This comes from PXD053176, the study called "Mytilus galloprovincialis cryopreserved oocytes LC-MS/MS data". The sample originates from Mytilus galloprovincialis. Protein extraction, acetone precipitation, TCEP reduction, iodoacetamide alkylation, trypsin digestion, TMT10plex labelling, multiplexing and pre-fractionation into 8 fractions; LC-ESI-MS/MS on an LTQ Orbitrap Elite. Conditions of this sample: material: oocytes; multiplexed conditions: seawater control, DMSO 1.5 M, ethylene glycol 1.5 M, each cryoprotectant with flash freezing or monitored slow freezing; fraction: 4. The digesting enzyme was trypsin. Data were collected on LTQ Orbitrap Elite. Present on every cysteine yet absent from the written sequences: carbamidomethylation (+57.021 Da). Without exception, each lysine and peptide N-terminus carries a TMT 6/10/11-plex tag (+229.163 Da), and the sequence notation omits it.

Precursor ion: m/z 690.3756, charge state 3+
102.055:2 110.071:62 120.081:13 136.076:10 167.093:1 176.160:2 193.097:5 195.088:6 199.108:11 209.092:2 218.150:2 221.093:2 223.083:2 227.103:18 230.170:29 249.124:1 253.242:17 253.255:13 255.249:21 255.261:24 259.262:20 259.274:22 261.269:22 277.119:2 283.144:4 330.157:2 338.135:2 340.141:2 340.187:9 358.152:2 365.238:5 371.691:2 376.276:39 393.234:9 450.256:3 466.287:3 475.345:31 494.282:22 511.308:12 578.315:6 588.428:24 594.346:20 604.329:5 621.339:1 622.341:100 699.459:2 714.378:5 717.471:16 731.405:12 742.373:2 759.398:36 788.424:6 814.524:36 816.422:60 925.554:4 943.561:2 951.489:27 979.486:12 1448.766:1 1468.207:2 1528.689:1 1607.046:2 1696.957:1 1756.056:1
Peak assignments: 102.055 -> imm(E), 110.071 -> imm(H), 120.081 -> imm(F), 136.076 -> imm(Y), 167.093 -> internal HG-CO, 193.097 -> internal GY-CO, 195.088 -> internal HG, 199.108 -> internal EP-CO, 209.092 -> internal EP-H2O, 221.093 -> internal GY, 227.103 -> internal EP, 230.170 -> tag ion, 249.124 -> internal FE-CO, 277.119 -> internal FE, 340.187 -> internal PEL, 358.152 -> internal HGY, 365.238 -> a1, 371.691 -> b4-NH3++, 376.276 -> y1, 393.234 -> b1, 466.287 -> a2, 475.345 -> y2, 494.282 -> b2, 588.428 -> y3, 594.346 -> a3, 604.329 -> b3-H2O, 622.341 -> b3, 699.459 -> y4-H2O, 717.471 -> y4, 731.405 -> a4, 742.373 -> b4-NH3, 759.398 -> b4, 788.424 -> y11++, 814.524 -> y5, 816.422 -> b5, 925.554 -> y6-H2O, 943.561 -> y6, 951.489 -> a6, 979.486 -> b6
Shortlist:
#1 YTQHGYFEPELVK	high
Elemental formula: C92[13C]8H147N19[15N]2O26
Calculated monoisotopic mass: 2068.1035 Da
Share of listed intensity explained: 77%
Cleavages seen: 12 of 12
Residues the ladder does not order: none